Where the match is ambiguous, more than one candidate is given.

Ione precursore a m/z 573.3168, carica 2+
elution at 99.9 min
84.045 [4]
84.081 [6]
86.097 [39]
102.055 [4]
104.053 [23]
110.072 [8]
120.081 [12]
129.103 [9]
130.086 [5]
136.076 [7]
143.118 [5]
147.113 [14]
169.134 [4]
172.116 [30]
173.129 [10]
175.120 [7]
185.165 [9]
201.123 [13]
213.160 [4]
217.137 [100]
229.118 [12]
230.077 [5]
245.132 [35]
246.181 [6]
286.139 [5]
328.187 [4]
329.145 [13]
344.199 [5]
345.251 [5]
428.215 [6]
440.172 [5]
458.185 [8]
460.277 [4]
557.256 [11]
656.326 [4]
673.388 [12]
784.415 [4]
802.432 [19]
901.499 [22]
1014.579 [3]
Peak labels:
a2 217.137
L/I immonium 86.097
b2 245.132
M immonium 104.053
y8 901.499
y7 802.432
y1 147.113
internal-VND 329.145
internal-VE-CO 201.123
y6 673.388
internal-VE 229.118
internal-LV-CO 185.165
y1-H2O 129.103
internal-EVND 458.185
K-NH3 immonium 84.081
y2 246.181
internal-VNDV 428.215
y1-NH3 130.086
b3 344.199
y3 345.251
internal-ND 230.077
E-H2O immonium 84.045
y4 460.277
E immonium 102.055
internal-LV 213.160
y7-H2O 784.415
internal-VEV 328.187
y9 1014.579
What it could be:
* MLVEVNDVVK	99%
Elemental formula: C50H88N12O16S | Calculated monoisotopic mass: 1144.6162 Da | Error: +2.5 ppm | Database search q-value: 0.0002 | Source protein: Very long-chain specific acyl-CoA dehydrogenase, mitochondrial (acdh-12, Q19057) | Protein positions: 81-90 | Protein's organism: Caenorhabditis elegans | Stretches of unproven order: V5-N6

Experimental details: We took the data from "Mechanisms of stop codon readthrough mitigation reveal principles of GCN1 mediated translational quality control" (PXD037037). Species listed for the study: Caenorhabditis elegans and Homo sapiens. The enzyme used for digestion was trypsin. Acquisition details: instrument Q Exactive HF, fragmentation HCD.